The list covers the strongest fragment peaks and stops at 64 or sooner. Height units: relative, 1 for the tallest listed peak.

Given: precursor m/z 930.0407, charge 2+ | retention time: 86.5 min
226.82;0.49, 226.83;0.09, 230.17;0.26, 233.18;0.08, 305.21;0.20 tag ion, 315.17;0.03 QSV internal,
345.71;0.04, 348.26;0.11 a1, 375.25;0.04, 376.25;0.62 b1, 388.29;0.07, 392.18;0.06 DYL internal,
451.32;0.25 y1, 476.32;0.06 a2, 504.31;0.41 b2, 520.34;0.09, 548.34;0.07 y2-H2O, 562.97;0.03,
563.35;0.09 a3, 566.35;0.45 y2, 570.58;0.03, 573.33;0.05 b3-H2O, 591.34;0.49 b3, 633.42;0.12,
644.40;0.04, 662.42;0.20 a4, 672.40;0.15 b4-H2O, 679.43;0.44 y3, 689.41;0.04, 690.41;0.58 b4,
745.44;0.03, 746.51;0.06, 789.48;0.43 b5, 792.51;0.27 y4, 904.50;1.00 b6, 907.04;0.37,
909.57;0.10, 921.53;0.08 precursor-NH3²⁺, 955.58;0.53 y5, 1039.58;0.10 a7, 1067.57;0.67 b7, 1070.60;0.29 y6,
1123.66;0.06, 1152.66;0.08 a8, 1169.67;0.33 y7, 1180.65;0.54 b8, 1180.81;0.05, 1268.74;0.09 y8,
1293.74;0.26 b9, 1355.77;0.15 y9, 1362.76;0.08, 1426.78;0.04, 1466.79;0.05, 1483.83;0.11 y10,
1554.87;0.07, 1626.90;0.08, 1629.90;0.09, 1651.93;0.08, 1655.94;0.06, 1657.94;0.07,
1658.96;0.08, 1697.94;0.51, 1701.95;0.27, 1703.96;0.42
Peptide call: [TMTpro]-AQSVVDYLIS[Formyl]K[TMTpro] - 90%
Modifications: a TMTpro tag on the N-terminus, formylation on S10 and a TMTpro tag on K11
Elemental formula: C72[13C]14H141N15[15N]4O25
Theoretical neutral mass: 1858.0697 Da
Mass error: -1.5 ppm
Explained intensity: 70%
Cleavages seen: 10 of 10
Neutral mass: 1858.067 Da
Order not shown by the fragments: none

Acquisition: Digestion of the proteins employed trypsin. The data come from Orbitrap Fusion Lumos.